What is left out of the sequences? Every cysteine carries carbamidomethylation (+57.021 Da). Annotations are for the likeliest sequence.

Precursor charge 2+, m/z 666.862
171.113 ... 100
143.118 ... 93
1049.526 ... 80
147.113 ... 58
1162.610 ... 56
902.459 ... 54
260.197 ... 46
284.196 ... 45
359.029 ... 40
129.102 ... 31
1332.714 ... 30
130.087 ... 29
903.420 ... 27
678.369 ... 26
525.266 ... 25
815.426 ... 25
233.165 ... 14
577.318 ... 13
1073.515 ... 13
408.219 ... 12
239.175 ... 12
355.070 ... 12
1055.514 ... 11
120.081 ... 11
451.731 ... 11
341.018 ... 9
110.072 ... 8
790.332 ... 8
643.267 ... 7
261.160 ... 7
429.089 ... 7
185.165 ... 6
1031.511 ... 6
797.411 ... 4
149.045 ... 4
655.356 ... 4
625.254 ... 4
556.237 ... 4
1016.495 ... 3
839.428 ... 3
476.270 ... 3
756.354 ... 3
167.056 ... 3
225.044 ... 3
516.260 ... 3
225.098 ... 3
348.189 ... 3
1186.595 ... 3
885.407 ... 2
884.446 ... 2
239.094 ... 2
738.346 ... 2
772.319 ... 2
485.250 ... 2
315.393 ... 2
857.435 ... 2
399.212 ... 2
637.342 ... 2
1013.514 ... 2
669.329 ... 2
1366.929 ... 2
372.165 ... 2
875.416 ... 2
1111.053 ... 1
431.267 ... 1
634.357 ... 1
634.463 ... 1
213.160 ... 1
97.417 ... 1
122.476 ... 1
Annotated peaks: 171.113 = b2, 143.118 = a2, 1049.526 = y9, 147.113 = y1, 1162.610 = y10, 902.459 = y8, 260.197 = y2, 284.196 = b3, 129.102 = y1-H2O, 1332.714 = prec, 130.087 = y1-NH3, 678.369 = y6, 525.266 = y9++, 815.426 = y7, 233.165 = int. IF-CO, 577.318 = y5, 1073.515 = b10, 408.219 = y7++, 1055.514 = b10-H2O, 120.081 = immonium F, 451.731 = y8++, 110.072 = immonium H, 261.160 = int. IF, 185.165 = int. VI-CO, 1031.511 = y9-H2O, 797.411 = y7-H2O, 655.356 = b6, 476.270 = y4, 516.260 = y9-H2O++, 225.098 = int. SH, 348.189 = int. IFS, 884.446 = y8-H2O, 485.250 = int. IFSH, 399.212 = y7-H2O++, 637.342 = b6-H2O, 372.165 = int. FSH, 431.267 = b4, 213.160 = int. VI
What it could be:
1) AVIFSHTTSEIK [near certain]
Modifications: none | Chemical formula: C60H97N15O19 | Calculated mass: 1331.7085 Da | Explained intensity: 83% | Backbone bonds with an ion: 9 of 11 | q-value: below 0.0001 | Protein: Small ribosomal subunit protein eS27 (rps27e, A0A060HMI0) | Residues: 27-38 | Organism: Nitrososphaera viennensis | Measured neutral mass: 1331.709 Da | Residues the ladder does not order: A1-V2, S9-E10

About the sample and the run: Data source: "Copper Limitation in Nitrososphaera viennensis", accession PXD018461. The biological material was derived from Nitrososphaera viennensis EN76. Recorded for this sample: strain: EN76; material: cells; treatment: copper limitation (TETA chelator); time: 13 days; extract: TRIzol protein extract. Protease for the digest: trypsin. The instrument used was Q Exactive Plus. Processing: isotope clusters collapsed and converted to charge 1; other peaks left as measured.